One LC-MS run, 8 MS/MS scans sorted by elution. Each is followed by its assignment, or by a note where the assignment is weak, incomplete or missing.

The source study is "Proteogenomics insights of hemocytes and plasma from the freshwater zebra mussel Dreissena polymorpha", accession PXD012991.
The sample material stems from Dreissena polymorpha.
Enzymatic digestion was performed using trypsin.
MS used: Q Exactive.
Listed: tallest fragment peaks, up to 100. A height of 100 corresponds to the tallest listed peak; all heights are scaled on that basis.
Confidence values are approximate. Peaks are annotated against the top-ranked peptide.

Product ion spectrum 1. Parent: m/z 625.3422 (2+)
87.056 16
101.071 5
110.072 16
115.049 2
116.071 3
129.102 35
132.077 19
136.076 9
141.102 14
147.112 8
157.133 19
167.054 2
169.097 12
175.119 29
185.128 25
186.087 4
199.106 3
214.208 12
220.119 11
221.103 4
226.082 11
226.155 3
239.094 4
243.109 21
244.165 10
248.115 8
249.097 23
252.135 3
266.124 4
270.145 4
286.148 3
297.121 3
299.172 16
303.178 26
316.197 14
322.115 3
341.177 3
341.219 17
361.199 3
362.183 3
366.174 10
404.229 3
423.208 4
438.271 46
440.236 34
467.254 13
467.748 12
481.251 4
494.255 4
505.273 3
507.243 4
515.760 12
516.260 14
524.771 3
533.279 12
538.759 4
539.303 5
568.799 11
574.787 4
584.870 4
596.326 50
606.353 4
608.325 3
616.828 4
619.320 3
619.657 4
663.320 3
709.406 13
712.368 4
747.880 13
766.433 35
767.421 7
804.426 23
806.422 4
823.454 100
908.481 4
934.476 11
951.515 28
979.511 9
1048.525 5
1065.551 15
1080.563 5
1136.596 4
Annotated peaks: 87.056 [imm(N)], 129.102 [y1-H2O], 141.102 [a2], 147.112 [y1], 169.097 [b2], 226.155 [y2-H2O], 244.165 [y2], 252.135 [b3-H2O], 270.145 [b3], 341.177 [b4], 341.219 [y3], 404.229 [y8 2+], 438.271 [y4], 481.251 [y10-H2O 2+], 606.353 [y6], 908.481 [y9], 979.511 [y10], 1080.563 [y11]
Ranking: {"APTATSNPAPPPK as its M+1 isotope": "probable, 85%"}
Mods: none | Elemental formula: C55H89N15O18

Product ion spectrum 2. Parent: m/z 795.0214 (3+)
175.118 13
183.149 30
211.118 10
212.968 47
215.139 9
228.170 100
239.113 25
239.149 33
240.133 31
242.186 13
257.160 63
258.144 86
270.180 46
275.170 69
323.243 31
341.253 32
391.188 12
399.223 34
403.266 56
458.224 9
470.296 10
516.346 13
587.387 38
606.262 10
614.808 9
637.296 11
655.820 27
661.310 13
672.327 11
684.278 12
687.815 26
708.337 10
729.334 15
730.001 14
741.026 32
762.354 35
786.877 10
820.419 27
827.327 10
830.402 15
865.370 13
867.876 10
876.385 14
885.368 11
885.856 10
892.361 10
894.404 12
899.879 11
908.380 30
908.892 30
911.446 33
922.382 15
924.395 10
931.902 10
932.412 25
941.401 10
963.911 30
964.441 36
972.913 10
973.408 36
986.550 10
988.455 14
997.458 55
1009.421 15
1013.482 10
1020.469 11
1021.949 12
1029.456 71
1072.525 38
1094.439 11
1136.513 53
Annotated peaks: 211.118 [int TH-CO], 228.170 [b2], 239.113 [int TH], 242.186 [int KL], 257.160 [y2-H2O], 258.144 [y2-NH3], 275.170 [y2], 323.243 [b3-H2O], 341.253 [b3], 403.266 [y3], 470.296 [b4], 516.346 [y4], 587.387 [y5], 637.296 [b5], 655.820 [y12-CH4SO 2+], 661.310 [b12-H3PO4 2+], 687.815 [y12 2+], 762.354 [precursor-H3PO4 3+], 865.370 [y15-NH3 2+], 876.385 [b7-H2O], 885.368 [b16-H3PO4 2+], 894.404 [b7], 908.380 [y16-H3PO4 2+], 911.446 [b8-H3PO4], 972.913 [y17-H3PO4 2+], 1009.421 [b8], 1029.456 [y18-H3PO4 2+], 1072.525 [y10-CH4SO], 1136.513 [y10]
Ranking: {"VKLES(+79.97)QEDTHGDDM(+15.99)DALKQK": "probable, 95%"}
Mods: phosphorylation on S5 and oxidation on M14 | Elemental formula: C94H156N27O41PS | Mass error: +0.6 ppm

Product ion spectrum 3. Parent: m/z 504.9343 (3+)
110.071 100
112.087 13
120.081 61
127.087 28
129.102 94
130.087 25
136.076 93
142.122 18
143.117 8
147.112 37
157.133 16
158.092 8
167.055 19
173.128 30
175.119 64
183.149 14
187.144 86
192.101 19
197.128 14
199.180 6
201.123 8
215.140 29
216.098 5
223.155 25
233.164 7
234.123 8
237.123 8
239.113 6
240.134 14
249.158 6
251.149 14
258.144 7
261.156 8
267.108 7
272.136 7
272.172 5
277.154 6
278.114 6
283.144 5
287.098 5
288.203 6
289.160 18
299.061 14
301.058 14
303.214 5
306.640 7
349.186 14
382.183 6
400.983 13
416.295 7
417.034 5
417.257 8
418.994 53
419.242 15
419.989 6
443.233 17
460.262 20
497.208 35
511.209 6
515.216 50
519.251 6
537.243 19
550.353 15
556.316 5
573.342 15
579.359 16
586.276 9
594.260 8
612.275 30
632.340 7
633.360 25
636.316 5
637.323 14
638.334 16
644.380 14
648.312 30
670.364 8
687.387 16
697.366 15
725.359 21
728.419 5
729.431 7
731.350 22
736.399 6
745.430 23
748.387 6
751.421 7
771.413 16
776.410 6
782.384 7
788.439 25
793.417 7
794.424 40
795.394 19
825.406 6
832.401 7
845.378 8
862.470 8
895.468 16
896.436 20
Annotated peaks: 112.087 [imm(R-NH3)], 158.092 [y1-NH3], 175.119 [y1], 216.098 [a2], 272.136 [y2-NH3], 289.160 [y2], 306.640 [b5 2+], 382.183 [b3-H2O], 443.233 [y3-NH3], 460.262 [y3], 497.208 [b4-H2O], 515.216 [b4], 556.316 [y4-NH3], 573.342 [y4], 594.260 [b5-H2O], 612.275 [b5], 670.364 [y5-NH3], 687.387 [y5], 697.366 [a6], 725.359 [b6], 771.413 [y6-NH3], 788.439 [y6]
Ranking: {"ENRDPITNLK(+43.01)NR": "probable, 90%"}
Mods: carbamylation on K10 | Elemental formula: C61H105N23O22 | Mass error: +0.4 ppm

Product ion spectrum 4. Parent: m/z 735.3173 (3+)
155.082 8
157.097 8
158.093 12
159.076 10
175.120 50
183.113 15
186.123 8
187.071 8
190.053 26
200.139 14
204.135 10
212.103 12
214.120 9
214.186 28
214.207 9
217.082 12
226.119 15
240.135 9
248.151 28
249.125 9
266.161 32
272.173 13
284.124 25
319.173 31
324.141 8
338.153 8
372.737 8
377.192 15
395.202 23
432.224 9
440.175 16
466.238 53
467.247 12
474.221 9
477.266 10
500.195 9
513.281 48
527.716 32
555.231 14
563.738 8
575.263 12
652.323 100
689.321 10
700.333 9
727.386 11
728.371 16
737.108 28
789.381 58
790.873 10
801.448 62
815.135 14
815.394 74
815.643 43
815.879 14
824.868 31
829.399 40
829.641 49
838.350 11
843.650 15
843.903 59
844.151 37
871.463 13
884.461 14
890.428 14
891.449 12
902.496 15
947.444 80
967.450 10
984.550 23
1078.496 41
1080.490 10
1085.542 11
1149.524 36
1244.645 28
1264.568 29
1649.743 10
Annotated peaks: 158.093 [y1-NH3], 159.076 [int GT], 175.120 [y1], 187.071 [int AD], 217.082 [int DT], 248.151 [b2-H2O], 266.161 [b2], 284.124 [int PAD], 319.173 [y3], 377.192 [b3-H2O], 395.202 [b3], 466.238 [y4], 474.221 [y8 2+], 500.195 [int PADTD], 527.716 [b9 2+], 555.231 [b4], 575.263 [y10 2+], 652.323 [y5], 789.381 [y6], 824.868 [y15 2+], 838.350 [b7], 890.428 [y7], 947.444 [y8], 1078.496 [y9], 1149.524 [y10], 1264.568 [y11]
Ranking: {"HKEC(+57.02)PADTDAMGTHWFSGR as its M+1 isotope": "confident, 99%"}
Mods: carbamidomethylation on C4 | Elemental formula: C93H135N29O30S2

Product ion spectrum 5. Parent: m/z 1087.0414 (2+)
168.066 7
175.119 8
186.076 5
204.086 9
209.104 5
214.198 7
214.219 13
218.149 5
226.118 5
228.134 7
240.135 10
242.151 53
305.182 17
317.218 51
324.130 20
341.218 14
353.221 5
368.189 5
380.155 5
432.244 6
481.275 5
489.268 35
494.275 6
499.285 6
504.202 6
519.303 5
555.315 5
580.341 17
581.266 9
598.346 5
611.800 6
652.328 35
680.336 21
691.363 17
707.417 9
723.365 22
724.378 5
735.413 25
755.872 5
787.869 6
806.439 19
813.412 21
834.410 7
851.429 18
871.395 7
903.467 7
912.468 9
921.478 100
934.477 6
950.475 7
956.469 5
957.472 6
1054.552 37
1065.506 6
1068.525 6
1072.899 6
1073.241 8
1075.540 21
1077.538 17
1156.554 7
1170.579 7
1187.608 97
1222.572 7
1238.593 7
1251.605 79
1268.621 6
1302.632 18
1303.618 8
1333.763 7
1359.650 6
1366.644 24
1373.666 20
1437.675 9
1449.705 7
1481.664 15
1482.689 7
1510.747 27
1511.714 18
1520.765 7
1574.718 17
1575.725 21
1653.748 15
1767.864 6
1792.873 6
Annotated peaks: 209.104 [int HA], 228.134 [int QV], 242.151 [b2], 317.218 [y3], 324.130 [int HAD], 341.218 [b3], 432.244 [y4], 481.275 [b5-H2O], 489.268 [y5], 499.285 [b5], 580.341 [b6-H2O], 598.346 [b6], 611.800 [b12 2+], 652.328 [y6], 707.417 [a7], 723.365 [y7], 735.413 [b7], 755.872 [y15-CH4SO 2+], 787.869 [y15 2+], 806.439 [b8], 834.410 [y8-NH3], 851.429 [y8], 903.467 [b9-H2O], 921.478 [b9], 957.472 [y19-NH3 2+], 1075.540 [b11], 1077.538 [precursor-H2O 2+], 1187.608 [y12-CH4SO], 1222.572 [b12], 1251.605 [y12], 1302.632 [y13-CH4SO], 1366.644 [y13], 1373.666 [y14-CH4SO], 1437.675 [y14], 1449.705 [b14], 1520.765 [b15], 1574.718 [y15], 1575.725 [y15 isotope], 1767.864 [y18-CH4SO]
Ranking: {"IQVGTVHADPGM(+15.99)VQAYGDGLK as its M+1 isotope": "probable, 95%", "IQVGTVHADP(+15.99)GMVQAYGDGLK as its M+1 isotope": "unlikely, 5%"}
Mods: oxidation on M12 | Elemental formula: C94H150N26O31S

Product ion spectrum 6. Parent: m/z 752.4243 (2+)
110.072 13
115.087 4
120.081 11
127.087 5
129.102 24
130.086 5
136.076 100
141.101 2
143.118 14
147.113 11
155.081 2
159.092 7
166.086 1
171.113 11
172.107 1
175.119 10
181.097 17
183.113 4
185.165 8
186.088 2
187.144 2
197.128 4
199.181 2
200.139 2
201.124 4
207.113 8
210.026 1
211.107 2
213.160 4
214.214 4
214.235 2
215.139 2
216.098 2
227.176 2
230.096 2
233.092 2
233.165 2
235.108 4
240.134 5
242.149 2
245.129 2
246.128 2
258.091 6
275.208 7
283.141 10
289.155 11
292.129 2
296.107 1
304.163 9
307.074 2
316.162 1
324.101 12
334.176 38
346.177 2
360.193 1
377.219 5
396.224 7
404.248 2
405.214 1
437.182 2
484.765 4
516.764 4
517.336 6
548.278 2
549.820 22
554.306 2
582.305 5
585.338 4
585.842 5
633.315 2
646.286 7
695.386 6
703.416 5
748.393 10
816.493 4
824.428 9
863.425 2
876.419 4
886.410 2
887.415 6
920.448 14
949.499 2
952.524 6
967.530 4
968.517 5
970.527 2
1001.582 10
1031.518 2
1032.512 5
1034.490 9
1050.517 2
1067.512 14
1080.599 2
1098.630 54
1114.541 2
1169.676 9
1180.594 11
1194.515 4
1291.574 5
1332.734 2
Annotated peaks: 127.087 [int PG-CO], 129.102 [y1-H2O], 130.086 [y1-NH3], 136.076 [imm(Y)], 143.118 [a2], 147.113 [y1], 155.081 [int PG], 159.092 [imm(W)], 171.113 [b2], 186.088 [int GQ], 207.113 [int YA-CO], 235.108 [int YA], 242.149 [int QL], 275.208 [y2], 283.141 [int PGQ], 316.162 [b3-H2O], 334.176 [b3], 377.219 [a4], 396.224 [int PGQL], 404.248 [y3], 405.214 [b4], 517.336 [y4], 549.820 [y9 2+], 582.305 [int PGQLW], 585.338 [y10 2+], 585.842 [y10 2+ isotope], 695.386 [int PGQLWL], 703.416 [y5], 816.493 [y6], 1001.582 [y8], 1098.630 [y9], 1169.676 [y10], 1332.734 [y11]
Ranking: {"GLYAPGQLWLEKK as its M+1 isotope": "confident, 99%"}
Mods: none | Elemental formula: C72H111N17O18

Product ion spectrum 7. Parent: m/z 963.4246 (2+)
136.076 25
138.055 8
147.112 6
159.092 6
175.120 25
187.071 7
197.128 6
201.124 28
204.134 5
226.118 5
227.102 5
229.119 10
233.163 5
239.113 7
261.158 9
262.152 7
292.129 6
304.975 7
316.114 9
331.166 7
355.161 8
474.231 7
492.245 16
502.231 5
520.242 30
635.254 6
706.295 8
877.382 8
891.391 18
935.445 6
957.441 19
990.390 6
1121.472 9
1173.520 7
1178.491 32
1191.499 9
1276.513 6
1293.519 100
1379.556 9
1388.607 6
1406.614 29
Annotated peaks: 175.120 [y1], 201.124 [a2], 229.119 [b2], 233.163 [int FI-CO], 261.158 [int FI], 262.152 [y2], 292.129 [int SGF], 355.161 [b4-H2O], 492.245 [a5], 502.231 [b5-H2O], 520.242 [b5], 635.254 [y5], 706.295 [y6], 891.391 [y8], 1121.472 [y10], 1178.491 [y11], 1276.513 [y12-NH3], 1293.519 [y12], 1388.607 [y13-H2O], 1406.614 [y13]
Ranking: {"DLSGFIDGTENAAD(+14.02)EDSR": "likely, 80%", "DLSGFIDGTENAADED(+14.02)SR": "unlikely, 5%"}

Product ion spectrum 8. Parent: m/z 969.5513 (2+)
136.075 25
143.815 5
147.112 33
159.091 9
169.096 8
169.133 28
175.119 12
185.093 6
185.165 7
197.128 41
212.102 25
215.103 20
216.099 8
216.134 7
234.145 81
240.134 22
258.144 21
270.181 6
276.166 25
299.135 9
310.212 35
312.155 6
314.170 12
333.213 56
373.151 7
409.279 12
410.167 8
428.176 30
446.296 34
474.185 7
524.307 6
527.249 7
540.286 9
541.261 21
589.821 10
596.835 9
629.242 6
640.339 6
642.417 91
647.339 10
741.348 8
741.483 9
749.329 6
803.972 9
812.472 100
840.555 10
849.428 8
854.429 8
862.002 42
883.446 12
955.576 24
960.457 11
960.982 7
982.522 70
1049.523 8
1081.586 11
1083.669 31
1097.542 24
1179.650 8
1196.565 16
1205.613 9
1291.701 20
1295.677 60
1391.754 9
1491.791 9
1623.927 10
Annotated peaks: 147.112 [y1], 169.133 [int VP-CO], 197.128 [int VP], 212.102 [int PN], 215.103 [b2], 216.134 [y2-H2O], 234.145 [y2], 299.135 [int PNS], 310.212 [int PVI], 312.155 [int DVP], 314.170 [b3], 333.213 [y3], 409.279 [int VPVI], 428.176 [int PNSE], 446.296 [y4], 541.261 [int PNSEI], 642.417 [y6], 741.348 [b7], 741.483 [y7], 812.472 [y15 2+], 840.555 [y8], 854.429 [b8], 862.002 [y16 2+], 955.576 [y9], 982.522 [b9], 1083.669 [y10], 1097.542 [b10], 1295.677 [b12], 1491.791 [b14], 1623.927 [y15]
Ranking: {"VDVPNSEIKDVVPVIVSK as its M+1 isotope": "confident, 99%"}
Mods: none | Elemental formula: C87H149N21O28